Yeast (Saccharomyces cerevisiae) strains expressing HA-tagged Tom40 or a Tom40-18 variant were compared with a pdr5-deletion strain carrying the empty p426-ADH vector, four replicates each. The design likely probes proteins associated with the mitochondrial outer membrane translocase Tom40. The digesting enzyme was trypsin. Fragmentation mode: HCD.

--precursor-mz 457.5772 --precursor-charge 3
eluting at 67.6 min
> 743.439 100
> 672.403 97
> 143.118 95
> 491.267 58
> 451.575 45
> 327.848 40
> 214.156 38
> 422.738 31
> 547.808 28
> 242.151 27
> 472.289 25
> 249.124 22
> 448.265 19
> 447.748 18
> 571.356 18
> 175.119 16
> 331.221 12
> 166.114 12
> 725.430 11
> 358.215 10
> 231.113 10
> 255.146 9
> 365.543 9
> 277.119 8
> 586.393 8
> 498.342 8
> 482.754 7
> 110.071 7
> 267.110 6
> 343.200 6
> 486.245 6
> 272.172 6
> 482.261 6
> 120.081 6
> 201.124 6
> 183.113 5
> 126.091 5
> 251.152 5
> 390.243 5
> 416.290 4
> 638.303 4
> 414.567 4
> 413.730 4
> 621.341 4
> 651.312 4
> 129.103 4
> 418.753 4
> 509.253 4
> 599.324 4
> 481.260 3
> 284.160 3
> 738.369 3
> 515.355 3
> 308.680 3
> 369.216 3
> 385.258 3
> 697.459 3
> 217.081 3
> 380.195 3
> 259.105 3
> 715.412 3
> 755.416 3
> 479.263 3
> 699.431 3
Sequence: EFIHEVIGDRR (99%)
Mods: none; Molecular formula: C60H95N19O18; Precursor error: -0.3 ppm; Bonds covered: 8 of 10
Annotated peaks: immonium H 110.07 | immonium F 120.08 | y2^2 166.11 | y1 175.12 | a2 249.12 | b2-H2O 259.11 | b2 277.12 | y5^2 308.68 | y8^3 327.85 | y2 331.22 | y6^2 358.22 | y9^3 365.54 | internal-IHE 380.20 | y7-H2O^2 413.73 | y10^3 414.57 | y7^2 422.74 | parent-H2O^3 451.58 | internal-IHEV 479.26 | y8-H2O^2 482.26 | y8-NH3^2 482.75 | y4-NH3 486.25 | y8^2 491.27 | b4-H2O 509.25 | y9^2 547.81 | y5-NH3 599.32 | y10^2 621.34